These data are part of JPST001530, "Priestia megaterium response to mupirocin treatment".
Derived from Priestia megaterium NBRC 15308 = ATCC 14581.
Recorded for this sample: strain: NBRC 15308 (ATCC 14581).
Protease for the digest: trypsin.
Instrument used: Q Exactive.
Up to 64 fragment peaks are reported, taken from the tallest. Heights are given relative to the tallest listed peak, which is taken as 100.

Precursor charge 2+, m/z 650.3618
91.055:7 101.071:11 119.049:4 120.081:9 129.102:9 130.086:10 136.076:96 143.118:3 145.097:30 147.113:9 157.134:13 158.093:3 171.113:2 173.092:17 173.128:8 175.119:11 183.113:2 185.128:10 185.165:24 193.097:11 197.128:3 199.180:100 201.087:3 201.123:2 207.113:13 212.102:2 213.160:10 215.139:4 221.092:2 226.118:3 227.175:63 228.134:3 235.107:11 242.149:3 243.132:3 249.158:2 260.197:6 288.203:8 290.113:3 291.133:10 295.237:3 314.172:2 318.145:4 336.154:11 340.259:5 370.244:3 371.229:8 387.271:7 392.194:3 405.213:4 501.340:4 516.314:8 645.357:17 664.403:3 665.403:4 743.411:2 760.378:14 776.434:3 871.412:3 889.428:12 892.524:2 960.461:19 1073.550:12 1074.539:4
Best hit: ILLAEDEEVLR (prob. 99%)
Chemical formula: C57H98N14O20 | Mass error: +0.7 ppm | Explained intensity: 52% | Source protein: Response regulator (BG04_3231, A0A0B6AL35) | Protein's organism: Priestia megaterium | Residues the ladder does not order: none
Identified fragments:
* 175.119 = y1
* 288.203 = y2
* 387.271 = y3
* 516.314 = y4
* 645.357 = y5
* 760.378 = y6
* 889.428 = y7
* 960.461 = y8
* 1073.550 = y9
* 227.175 = b2
* 340.259 = b3
* 158.093 = y1-NH3
* 370.244 = y3-NH3
* 871.412 = y7-H2O
* 199.180 = a2
* 157.134 = internal LA-CO
* 173.092 = internal AE-CO
* 185.128 = internal LA
* 185.165 = internal VL-CO
* 201.087 = internal AE
* 213.160 = internal VL
* 314.172 = internal LAE